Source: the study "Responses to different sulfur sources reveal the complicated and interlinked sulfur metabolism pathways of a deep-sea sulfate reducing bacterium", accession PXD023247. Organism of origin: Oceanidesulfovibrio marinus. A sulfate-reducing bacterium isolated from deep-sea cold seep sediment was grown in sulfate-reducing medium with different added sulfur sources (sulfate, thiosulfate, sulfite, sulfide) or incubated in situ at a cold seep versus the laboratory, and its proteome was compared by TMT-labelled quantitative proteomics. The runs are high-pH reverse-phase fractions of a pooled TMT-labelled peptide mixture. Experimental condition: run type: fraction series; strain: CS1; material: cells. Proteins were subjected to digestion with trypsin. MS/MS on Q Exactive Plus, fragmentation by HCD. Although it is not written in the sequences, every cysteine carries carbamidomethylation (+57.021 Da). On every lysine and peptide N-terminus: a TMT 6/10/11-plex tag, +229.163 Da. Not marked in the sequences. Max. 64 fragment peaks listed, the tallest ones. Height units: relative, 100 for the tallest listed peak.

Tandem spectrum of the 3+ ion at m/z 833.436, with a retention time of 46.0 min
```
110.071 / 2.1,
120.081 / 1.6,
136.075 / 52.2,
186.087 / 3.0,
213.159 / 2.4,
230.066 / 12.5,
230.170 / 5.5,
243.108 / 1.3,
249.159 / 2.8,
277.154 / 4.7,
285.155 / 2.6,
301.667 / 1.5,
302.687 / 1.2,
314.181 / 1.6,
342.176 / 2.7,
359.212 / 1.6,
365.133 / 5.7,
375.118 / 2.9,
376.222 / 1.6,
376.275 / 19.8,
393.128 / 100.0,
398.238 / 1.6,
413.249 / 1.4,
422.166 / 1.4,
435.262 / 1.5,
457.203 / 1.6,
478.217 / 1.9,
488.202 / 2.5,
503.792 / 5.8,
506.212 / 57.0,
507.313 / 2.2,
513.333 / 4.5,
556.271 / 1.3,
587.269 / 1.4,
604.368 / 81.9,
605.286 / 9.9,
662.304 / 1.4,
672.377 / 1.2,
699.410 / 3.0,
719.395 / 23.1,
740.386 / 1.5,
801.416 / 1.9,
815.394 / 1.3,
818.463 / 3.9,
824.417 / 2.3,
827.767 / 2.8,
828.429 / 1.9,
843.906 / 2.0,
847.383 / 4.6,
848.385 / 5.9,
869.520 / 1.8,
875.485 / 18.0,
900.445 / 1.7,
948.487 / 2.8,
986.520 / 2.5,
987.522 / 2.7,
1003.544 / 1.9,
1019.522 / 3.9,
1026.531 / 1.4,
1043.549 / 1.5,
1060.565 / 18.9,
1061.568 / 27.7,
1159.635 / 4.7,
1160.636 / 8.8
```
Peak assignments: 376.275 -> y1 +K, 513.333 -> y2 +H, 699.410 -> y3 +W, 869.520 -> y5 +GL, 435.262 -> y5^2+, 503.792 -> y6^2+ +H, 740.386 -> y10^2+, 359.212 -> b1 +E, 672.377 -> b4 +ALE, 801.416 -> b5 +E, 948.487 -> b6 +F, 1019.522 -> b7 +A, 815.394 -> b12^2+, 843.906 -> b13^2+ +G, 900.445 -> b14^2+ +L, 398.238 -> y4-NH3^2+, 827.767 -> precursor-NH3^3+, 110.071 -> imm(H), 120.081 -> imm(F), 230.170 -> whole tag
Sequence: EALEEFAPNFDHGLWHK
Conf.: strong, 90%
PTMs: only the fixed ones
Theoretical neutral mass: 2497.2796 Da
Matched intensity: 12%
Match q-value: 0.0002
Organism: Oceanidesulfovibrio marinus
Residues the ladder does not order: A2-E4, P8-D11